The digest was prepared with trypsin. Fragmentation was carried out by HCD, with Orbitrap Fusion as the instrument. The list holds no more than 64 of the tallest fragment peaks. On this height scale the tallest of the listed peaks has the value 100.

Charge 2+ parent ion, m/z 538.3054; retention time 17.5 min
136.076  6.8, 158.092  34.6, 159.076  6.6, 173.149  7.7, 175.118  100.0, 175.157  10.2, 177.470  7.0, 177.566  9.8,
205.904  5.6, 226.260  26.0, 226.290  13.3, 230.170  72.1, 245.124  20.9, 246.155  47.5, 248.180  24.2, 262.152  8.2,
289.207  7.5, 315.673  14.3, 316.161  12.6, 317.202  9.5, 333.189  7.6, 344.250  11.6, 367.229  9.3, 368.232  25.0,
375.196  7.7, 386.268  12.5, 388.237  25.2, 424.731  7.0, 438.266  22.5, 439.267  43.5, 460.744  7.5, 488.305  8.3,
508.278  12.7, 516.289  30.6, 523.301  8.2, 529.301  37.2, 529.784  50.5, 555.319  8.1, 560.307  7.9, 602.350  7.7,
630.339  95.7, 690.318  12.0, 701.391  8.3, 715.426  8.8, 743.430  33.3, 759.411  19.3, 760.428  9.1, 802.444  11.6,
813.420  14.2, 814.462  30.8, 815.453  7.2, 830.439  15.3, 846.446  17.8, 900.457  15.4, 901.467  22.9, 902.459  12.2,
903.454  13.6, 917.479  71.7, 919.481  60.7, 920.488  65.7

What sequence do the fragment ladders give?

With m/z 538.3054 and charge 2+, the precursor has a neutral mass of 1074.596 Da.

y ladder (C-terminus first), start = water + proton (19.018):
y1 175.118: +156.100 = R
y2 262.152: +87.034 = S
y3 333.189: +71.037 = A
y5 560.307: +227.118 = maybe L/I + N, or Q + V; order not shown
y7 759.411: +199.104 = maybe A + Q; order not shown
From the end of the y ladder to the whole peptide (MH+): 316.19 = S with the terminal +229.16

We read the b series from the N-terminus, starting from a proton (1.007):
b1 317.202: +316.195 = S with the terminal +229.16
b2 388.237: +71.035 = A
b3 516.289: +128.052 = Q
b4 630.339: +114.050 = N
b5 743.430: +113.091 = L/I
b6 814.462: +71.032 = A
From the last b ion to the whole peptide (MH+ - H2O): 243.13 = maybe R + S; order not shown

Sequence matched: (+229.16)-SAQNLASR (theoretical mass 1074.598 Da). Caveat: nothing in these steps tells L from I.

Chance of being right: 0.99
Ions assigned:
ion	m/z
y1+	175.118
b4+	630.339
whole tag	230.170
prec-NH3++	529.784
prec-H2O++	529.301
y1-NH3+	158.092
b5+	743.430
b6+	814.462
b3+	516.289
b2+	388.237
y2-NH3+	245.124
y7+	759.411
y3-NH3+	316.161
b1+	317.202
a5+	715.426
a3+	488.305
y2+	262.152
y5+	560.307
a4+	602.350
y3+	333.189
a1+	289.207
internal AS	159.076